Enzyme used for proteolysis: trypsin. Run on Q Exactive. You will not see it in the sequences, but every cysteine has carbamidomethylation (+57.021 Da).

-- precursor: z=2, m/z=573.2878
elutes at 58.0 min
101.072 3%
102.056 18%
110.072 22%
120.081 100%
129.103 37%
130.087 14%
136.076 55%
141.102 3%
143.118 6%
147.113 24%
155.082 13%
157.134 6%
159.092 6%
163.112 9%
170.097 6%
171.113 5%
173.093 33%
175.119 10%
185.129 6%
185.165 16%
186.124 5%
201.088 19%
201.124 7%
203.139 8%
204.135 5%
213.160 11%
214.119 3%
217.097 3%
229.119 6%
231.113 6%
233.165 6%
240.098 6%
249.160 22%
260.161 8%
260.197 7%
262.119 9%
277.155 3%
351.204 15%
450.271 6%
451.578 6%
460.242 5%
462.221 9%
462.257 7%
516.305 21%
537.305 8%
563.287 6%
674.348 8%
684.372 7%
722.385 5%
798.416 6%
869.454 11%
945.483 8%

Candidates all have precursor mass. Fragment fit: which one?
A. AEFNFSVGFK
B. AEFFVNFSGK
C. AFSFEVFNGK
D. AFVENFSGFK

Choice A, AEFNFSVGFK. A count of matched b and y ions gives 8 for A, 5 for B, 2 for C and 2 for D.

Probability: 99%
Peak labels:
  102.06 imm(E)
  120.08 imm(F)
  129.10 y1-H2O
  130.09 y1-NH3
  147.11 y1
  173.09 a2
  201.09 b2
  277.16 y2-NH3
  351.20 y3
  450.27 y4
  537.31 y5
  684.37 y6
  798.42 y7
  945.48 y8